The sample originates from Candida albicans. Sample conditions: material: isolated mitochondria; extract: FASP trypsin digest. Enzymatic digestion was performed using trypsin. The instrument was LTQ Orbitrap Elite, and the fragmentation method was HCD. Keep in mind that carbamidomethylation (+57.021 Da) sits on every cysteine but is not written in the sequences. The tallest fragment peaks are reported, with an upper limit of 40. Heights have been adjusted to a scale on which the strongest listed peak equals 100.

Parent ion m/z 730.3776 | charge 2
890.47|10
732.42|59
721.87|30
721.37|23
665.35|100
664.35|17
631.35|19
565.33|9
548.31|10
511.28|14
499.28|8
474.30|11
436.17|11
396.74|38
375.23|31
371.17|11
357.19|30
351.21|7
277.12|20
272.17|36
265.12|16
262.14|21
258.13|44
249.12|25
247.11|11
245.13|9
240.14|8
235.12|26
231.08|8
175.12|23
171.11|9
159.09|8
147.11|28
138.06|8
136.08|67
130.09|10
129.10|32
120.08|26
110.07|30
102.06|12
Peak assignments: {"y1": 175.12, "y2": 272.17, "y4": 565.33, "y6++": 396.74, "b2": 277.12, "y4-NH3": 548.31, "y7-NH3": 890.47, "a1": 102.06, "a2": 249.12, "prec-H2O++": 721.37, "prec-NH3++": 721.87, "H immonium": 110.07, "F immonium": 120.08, "Y immonium": 136.08}
Best hit: EFYLDQVHRPR (0.99)
Modified residues: none; Theoretical neutral mass: 1458.7368 Da; Explained intensity: 39%; Bonds covered: 5 of 10; Species: Candida albicans